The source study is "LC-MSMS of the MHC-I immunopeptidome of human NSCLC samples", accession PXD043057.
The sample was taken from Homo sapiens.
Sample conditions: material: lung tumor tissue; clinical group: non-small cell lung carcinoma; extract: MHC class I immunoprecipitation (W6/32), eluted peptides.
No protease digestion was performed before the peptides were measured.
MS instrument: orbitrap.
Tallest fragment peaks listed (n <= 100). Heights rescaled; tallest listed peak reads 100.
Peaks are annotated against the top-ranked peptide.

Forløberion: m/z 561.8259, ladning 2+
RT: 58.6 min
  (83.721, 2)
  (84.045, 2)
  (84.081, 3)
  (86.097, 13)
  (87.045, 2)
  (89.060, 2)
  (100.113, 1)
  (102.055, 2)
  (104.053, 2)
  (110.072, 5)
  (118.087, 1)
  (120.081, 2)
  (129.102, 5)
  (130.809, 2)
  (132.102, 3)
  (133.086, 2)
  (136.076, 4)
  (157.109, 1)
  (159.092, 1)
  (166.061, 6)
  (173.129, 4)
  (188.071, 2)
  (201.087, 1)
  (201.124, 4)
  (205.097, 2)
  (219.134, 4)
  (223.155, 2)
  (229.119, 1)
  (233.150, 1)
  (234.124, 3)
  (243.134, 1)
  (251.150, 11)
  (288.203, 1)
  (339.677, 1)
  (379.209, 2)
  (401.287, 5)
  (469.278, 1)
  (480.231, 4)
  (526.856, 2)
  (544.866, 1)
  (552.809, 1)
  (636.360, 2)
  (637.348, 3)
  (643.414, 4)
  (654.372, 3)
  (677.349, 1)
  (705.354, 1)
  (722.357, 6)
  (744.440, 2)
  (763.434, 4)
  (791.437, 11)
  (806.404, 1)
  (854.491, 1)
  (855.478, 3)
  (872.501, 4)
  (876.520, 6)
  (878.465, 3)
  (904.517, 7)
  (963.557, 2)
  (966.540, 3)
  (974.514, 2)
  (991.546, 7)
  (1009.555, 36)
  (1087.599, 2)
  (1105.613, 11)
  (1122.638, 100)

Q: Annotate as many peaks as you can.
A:
m/z 1122.638: p
m/z 1009.555: y8
m/z 86.097: immonium L/I
m/z 251.150: b2
m/z 791.437: b6
m/z 991.546: b8
m/z 904.517: b7
m/z 876.520: a7
m/z 110.072: immonium H
m/z 872.501: y7
m/z 201.124: y2-H2O
m/z 763.434: a6
m/z 219.134: y2
m/z 855.478: y7-NH3
m/z 654.372: b5
m/z 132.102: y1
m/z 84.081: immonium K-NH3
m/z 637.348: b5-NH3
m/z 974.514: b8-NH3
m/z 120.081: immonium F
m/z 223.155: a2
m/z 84.045: immonium Q-NH3
m/z 744.440: y6
m/z 963.557: a8
m/z 636.360: b5-H2O
m/z 379.209: b3
m/z 854.491: y7-H2O
m/z 469.278: y4

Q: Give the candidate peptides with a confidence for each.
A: IHQKFHISL, almost certain
Likely interfering peptide: RHADLEIRL, 2+, precursor 561.82. Ions: y2 288.203, y3 401.287, b4 480.231, y5 643.414, b6 722.357, y8 966.540